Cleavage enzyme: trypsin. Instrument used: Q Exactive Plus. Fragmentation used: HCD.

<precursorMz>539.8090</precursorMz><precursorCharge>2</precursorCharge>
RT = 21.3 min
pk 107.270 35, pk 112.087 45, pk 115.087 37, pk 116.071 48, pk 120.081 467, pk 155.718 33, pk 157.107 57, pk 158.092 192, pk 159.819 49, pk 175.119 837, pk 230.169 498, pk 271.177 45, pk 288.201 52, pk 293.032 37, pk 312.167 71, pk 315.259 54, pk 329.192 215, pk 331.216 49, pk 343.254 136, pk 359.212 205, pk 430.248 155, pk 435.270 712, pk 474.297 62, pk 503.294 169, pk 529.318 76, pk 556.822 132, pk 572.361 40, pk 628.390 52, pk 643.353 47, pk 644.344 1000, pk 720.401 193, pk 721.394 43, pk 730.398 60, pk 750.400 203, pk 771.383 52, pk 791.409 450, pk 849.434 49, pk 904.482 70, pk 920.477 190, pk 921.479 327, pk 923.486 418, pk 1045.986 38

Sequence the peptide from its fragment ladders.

The 2+ precursor at m/z 539.8090 corresponds to a neutral mass of 1077.603 Da.

We read the y series from the C-terminus, starting from water plus a proton (19.018):
y1 175.119: +156.101 = R
y2 288.201: +113.082 = L/I
y3 435.270: +147.069 = F
y? 720.401: +285.131 = maybe E + R, or V + W; order not shown
What is left from the last y ion to MH+: 358.21 = E with the terminal +229.16

b ladder, starting at 1.007 for a proton, read from the N-terminus:
b1 359.212: +358.205 = E with the terminal +229.16
b2 430.248: +71.036 = A
b3 529.318: +99.070 = V
b4 644.344: +115.026 = D
b5 791.409: +147.065 = F
What is left from the last b ion to MH+ less water: 269.19 = maybe L/I + R; order not shown

For the matched peptide, (+229.16)-EAVDFLR, the calculated mass is 1077.602 Da. The mass differences alone cannot distinguish L from I.

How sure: 0.99
Matched peaks: b4 = 644.344; y1 = 175.119; y3 = 435.270; intact tag = 230.169; F immonium = 120.081; b5 = 791.409; b1 = 359.212; y6 = 720.401; y1-NH3 = 158.092; b2 = 430.248; b3 = 529.318; y1-H2O = 157.107; y2 = 288.201; a1 = 331.216; y2-NH3 = 271.177; R-NH3 immonium = 112.087